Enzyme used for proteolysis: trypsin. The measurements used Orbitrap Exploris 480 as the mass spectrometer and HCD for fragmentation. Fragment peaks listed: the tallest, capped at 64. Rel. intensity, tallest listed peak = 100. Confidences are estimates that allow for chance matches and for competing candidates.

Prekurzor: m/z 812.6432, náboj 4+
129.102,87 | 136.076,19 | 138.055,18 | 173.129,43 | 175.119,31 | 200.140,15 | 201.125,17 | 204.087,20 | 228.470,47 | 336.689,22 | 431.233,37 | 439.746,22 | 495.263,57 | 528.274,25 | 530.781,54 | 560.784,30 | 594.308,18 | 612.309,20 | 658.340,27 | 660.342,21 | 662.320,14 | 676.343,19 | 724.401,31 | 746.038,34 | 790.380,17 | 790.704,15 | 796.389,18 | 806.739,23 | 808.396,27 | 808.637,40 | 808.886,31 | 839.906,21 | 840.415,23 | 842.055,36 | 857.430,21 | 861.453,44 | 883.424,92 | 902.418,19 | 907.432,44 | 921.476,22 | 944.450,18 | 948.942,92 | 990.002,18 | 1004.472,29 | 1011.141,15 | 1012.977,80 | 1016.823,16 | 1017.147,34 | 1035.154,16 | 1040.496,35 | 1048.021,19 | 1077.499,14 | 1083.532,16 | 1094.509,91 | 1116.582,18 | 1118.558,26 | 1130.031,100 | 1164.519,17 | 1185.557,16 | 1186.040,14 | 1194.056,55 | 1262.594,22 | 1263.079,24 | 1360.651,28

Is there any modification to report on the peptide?
Negative.

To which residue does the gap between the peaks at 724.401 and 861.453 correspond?
The residue matching the gap of 137.052 is histidine (H), residue mass 137.059.

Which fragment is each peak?
ion	m/z
y1 +R	175.119
y10^2	594.308
y11^2 +Q	658.340
y13^2 +FE	796.389
y14^2 +S	839.906
y15^2 +S	883.424
y16^2 +M	948.942
y17^2 +Q	1012.977
y18^2 +Y	1094.509
y19^2 +A	1130.031
y20^2 +Q	1194.056
y21^2 +H	1262.594
y21^3	842.055
y23^2 +PV	1360.651
y23^3	907.432
y26^3 +EAQ	1016.823
y27^3 +A	1040.496
b2 +KA	200.140
b5 +EAQ	528.274
b7 +PV	724.401
b8 +H	861.453
b8^2	431.233
b9^2 +Q	495.263
b10^2 +A	530.781
b11^2 +Y	612.309
b12^2 +Q	676.343
b16^2	902.418
y17-NH3^2	1004.472
y20-NH3^2	1185.557
precursor-NH3^4	808.396
imm(Y)	136.076
y14^2 M+1	840.415

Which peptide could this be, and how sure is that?
KAEAQPVHQAYQMSSFEQPFRAPYHGSR, probability 99%

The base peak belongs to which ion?
Assignment for m/z 1130.031: y19^2, i.e. the last 19 residues (AYQMSSFEQPFRAPYHGSR), charge 2+.

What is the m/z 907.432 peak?
The ion observed at m/z 907.432 is y23^3. It represents the last 23 residues (PVHQAYQMSSFEQPFRAPYHGSR), charge 3+.

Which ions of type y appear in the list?
y1, y10, y11, y13, y14, y15, y16, y17, y18, y19, y20, y21, y23, y26 and y27.

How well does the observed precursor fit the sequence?
Against the calculated m/z of 812.6427, the error is +0.6 ppm.